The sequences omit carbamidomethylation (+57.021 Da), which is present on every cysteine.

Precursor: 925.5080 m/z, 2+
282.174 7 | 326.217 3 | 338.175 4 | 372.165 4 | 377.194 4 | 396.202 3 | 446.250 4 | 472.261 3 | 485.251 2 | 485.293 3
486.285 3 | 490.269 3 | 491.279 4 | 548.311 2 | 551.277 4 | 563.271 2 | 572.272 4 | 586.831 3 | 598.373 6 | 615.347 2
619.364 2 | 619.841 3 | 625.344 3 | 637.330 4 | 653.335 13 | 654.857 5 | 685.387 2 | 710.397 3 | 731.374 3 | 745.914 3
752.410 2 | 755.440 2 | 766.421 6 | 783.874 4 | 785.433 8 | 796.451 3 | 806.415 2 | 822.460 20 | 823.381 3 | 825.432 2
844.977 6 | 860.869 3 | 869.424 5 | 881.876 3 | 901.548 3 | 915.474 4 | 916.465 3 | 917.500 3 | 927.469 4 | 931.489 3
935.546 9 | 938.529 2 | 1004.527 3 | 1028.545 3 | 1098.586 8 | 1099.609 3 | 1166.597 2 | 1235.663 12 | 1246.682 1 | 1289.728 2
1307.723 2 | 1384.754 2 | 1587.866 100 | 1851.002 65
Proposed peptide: YVPALAHYIHSLNPVR
Assignment confidence: 0.99
Runners-up: nothing close
Modifications: none | Elemental formula: C87H132N24O21 | Mass error: +0.8 ppm | Explained intensity: 49% | Bonds covered: 9 of 15 | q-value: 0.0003 | Protein match: Probable serine carboxypeptidase CPVL (Cpvl, Q9D3S9) | Location: 211-226 | Species: Mus musculus | Order taken from the database: Y1-V2, L5-A6, L12-R16
Peak assignments:
372.165 → internal AHY
485.251 → internal LAHY
598.373 → y5
615.347 → b6
653.335 → internal PALAHY
685.387 → y6
710.397 → y12 2+
731.374 → b13-H2O 2+
745.914 → y13 2+
752.410 → b7
785.433 → y14-H2O 2+
822.460 → y7
915.474 → b8
935.546 → y8
1028.545 → b9
1098.586 → y9
1235.663 → y10
1587.866 → y14

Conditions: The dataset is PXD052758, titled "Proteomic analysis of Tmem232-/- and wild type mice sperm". The sample originates from Mus musculus. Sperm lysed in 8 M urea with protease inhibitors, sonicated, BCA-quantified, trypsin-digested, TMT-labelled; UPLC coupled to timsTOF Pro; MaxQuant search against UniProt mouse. Sample details: material: sperm from caudal epididymis; time: 8 weeks old; multiplexed genotypes: Tmem232 knockout and wild type. Digestion was done with trypsin. Note that the instrument was timsTOF Pro. Fragments with a clear isotope pattern were recalculated as singly charged ions.